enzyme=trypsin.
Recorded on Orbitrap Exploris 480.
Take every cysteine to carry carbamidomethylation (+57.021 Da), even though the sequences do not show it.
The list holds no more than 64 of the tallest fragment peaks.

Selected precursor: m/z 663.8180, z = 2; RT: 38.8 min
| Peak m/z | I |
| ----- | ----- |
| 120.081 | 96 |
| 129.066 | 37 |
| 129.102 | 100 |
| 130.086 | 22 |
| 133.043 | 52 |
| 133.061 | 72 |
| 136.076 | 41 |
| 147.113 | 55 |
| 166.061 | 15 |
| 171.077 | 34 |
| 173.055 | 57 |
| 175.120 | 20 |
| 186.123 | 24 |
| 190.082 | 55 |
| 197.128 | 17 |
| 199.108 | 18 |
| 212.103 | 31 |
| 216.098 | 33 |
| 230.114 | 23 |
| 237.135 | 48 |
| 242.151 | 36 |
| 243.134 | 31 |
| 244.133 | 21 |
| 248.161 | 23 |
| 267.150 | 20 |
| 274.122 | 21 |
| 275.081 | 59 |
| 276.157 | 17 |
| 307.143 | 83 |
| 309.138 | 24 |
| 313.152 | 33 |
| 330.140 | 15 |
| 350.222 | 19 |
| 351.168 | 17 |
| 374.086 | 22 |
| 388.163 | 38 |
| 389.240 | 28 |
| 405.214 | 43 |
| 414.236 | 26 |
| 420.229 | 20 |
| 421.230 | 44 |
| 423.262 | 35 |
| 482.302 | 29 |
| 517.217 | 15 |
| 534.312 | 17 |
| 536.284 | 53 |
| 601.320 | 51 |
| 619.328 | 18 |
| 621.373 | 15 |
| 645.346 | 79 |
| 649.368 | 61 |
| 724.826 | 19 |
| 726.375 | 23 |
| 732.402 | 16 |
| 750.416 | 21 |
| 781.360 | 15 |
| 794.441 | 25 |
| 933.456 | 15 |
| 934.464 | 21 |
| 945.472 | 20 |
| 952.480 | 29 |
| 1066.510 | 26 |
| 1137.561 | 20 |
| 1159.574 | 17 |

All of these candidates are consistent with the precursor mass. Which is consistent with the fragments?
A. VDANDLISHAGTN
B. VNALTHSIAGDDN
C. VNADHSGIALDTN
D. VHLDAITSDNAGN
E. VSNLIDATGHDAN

Option: D; peptide: VHLDAITSDNAGN.

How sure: very high
Ions assigned: 133.061: y1 +N, 190.082: y2 +G, 237.135: b2 +VH, 350.222: b3 +L, 536.284: b5 +DA, 649.368: b6 +I, 750.416: b7 +T, 952.480: b9 +SD, 1066.510: b10 +N, 1137.561: b11 +A, 173.055: y2-NH3, 732.402: b7-H2O, 934.464: b9-H2O, 621.373: a6